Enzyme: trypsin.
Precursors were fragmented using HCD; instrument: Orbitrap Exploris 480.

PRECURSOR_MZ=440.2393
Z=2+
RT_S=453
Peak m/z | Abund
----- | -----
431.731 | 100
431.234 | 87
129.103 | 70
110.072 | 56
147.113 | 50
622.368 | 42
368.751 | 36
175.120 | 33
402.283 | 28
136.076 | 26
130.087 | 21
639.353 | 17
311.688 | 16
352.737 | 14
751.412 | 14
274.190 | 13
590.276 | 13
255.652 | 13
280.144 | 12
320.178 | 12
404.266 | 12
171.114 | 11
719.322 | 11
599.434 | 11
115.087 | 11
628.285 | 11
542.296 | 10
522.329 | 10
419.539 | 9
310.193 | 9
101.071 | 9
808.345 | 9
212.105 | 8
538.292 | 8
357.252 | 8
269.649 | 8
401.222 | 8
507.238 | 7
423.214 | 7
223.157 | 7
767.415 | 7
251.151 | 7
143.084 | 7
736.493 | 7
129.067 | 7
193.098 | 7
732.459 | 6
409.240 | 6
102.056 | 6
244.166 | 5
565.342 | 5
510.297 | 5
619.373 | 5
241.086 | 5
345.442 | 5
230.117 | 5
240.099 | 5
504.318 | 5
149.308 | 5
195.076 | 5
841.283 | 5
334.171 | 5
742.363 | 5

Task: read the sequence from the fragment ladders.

From precursor m/z 440.2393 and charge 2+, the neutral mass comes to 878.464 Da.

y ions in order from the C-terminus, measured from water plus a proton (19.018):
y1 175.120: +156.102 = R
y2 274.190: +99.070 = V
y3 402.283: +128.093 = K
y4 565.342: +163.059 = Y
y5 622.368: +57.026 = G
y6 751.412: +129.044 = E
What is left from the last y ion to MH+: 128.06 = Q

Peptide matched to the spectrum: QEGYKVR, computed mass 878.461 Da.

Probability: 99%
Peak annotations: a1 at 101.071 | immonium E at 102.056 | immonium Y at 136.076 | y1 at 175.120 | a2 at 230.117 | b2-H2O at 240.099 | b2-NH3 at 241.086 | y2 at 274.190 | y5++ at 311.688 | y3 at 402.283 | p-H2O++ at 431.234 | p-NH3++ at 431.731 | y4 at 565.342 | y5 at 622.368 | y6 at 751.412